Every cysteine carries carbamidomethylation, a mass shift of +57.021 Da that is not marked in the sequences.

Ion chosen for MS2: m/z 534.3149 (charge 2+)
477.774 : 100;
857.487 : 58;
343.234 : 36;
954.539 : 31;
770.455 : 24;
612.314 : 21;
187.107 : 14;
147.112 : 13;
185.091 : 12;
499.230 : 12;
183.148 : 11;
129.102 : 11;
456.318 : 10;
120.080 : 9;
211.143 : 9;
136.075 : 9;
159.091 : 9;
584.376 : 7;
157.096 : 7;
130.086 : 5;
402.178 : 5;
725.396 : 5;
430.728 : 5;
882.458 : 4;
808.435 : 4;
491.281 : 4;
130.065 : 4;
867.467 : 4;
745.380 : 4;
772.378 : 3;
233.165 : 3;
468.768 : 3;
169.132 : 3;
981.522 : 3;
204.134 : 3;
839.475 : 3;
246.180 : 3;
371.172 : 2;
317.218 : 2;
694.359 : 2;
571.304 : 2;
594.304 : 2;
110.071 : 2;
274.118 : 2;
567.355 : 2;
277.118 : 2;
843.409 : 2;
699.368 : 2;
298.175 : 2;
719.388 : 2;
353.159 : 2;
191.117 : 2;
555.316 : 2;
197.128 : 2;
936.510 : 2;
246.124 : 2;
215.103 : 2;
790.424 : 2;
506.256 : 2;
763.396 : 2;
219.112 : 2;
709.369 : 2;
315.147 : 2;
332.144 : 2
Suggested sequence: IPSWQIPVK, probability 99%
PTMs: none | Intensity explained: 80% | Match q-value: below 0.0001 | From protein: Peroxisomal membrane protein PEX14 (PEX14, O75381) | Protein positions: 238-246 | Taxon: Homo sapiens | Precursor neutral mass: 1066.615 Da
Fragment matches: y1 147.112, y2 246.180, y3 343.234, y4 456.318, y5 584.376, y6 770.455, y7 857.487, y8 954.539, y8^2+ 477.774, b2 211.143, b3 298.175, b5 612.314, b6 725.396, y1-18 129.102, y1-17 130.086, y5-17 567.355, y7-18 839.475, y8-18^2+ 468.768, b5-18 594.304, a2 183.148, internal PS-28 157.096, internal PV-28 169.132, internal PS 185.091, internal PV 197.128, internal SW-28 246.124, internal SW 274.118, internal WQ 315.147, internal PSW-18 353.159, internal PSW 371.172, internal SWQ 402.178, internal PSWQ 499.230, internal PSWQIP 709.369, immonium W 159.091
Likely interfering peptide: DVYDKVDYLSSLGK (3+, m/z 534.61): y2 204.134, b2 215.103, y3 317.218, y5 491.281, y8 882.458, y9 981.522

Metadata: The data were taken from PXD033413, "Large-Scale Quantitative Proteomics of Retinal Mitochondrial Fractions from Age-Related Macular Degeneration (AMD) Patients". Sample organism: Homo sapiens. Sample conditions: material: retinal pigment epithelium, organelle-enriched fraction; clinical group: early AMD (Minnesota Grading System stage 2). Protease: trypsin. The instrument was Orbitrap Fusion Lumos.